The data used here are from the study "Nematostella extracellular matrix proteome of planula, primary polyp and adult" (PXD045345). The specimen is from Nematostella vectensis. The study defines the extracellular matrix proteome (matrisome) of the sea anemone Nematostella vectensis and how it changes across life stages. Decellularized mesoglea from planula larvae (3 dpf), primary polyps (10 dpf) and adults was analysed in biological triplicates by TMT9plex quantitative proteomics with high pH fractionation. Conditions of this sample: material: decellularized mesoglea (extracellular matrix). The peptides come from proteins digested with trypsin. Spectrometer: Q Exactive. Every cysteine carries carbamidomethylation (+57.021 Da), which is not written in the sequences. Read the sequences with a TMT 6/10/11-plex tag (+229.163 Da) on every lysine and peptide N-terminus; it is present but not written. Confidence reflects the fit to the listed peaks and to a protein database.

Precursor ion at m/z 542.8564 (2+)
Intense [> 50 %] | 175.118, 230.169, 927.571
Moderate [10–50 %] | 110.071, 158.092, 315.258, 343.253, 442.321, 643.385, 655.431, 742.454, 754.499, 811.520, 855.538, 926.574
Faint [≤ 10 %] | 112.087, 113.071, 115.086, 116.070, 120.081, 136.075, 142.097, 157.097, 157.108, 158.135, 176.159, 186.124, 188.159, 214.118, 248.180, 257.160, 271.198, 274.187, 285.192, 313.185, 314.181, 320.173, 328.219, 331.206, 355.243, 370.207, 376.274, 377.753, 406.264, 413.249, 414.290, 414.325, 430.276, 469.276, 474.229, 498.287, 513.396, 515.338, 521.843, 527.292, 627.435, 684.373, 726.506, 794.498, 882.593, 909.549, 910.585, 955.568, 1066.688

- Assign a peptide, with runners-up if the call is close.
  {"LVVNVGVR": 0.99}

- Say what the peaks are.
  112.087,R-17 immonium
157.097,VG internal
157.108,y1-18
158.092,y1-17
175.118,y1
186.124,VN-28 internal
214.118,VN internal
230.169,tag ion
257.160,y2-17
274.187,y2
313.185,VVN internal
314.181,y3-17
315.258,a1
331.206,y3
343.253,b1
370.207,VNVG internal
413.249,y4-17
414.325,a2
430.276,y4
442.321,b2
513.396,a3
527.292,y5-17
627.435,a4
643.385,y6
655.431,b4
726.506,a5
742.454,y7
754.499,b5
794.498,b6-17
811.520,b6
882.593,a7
910.585,b7

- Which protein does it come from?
  Cadherin domain-containing protein (NEMVEDRAFT_v1g207897, A7S788), residues 1198 to 1205.

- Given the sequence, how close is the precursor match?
  Since the calculated m/z is 542.8556, the error works out to +1.4 ppm.

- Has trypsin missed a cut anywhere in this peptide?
  Missed sites: 0.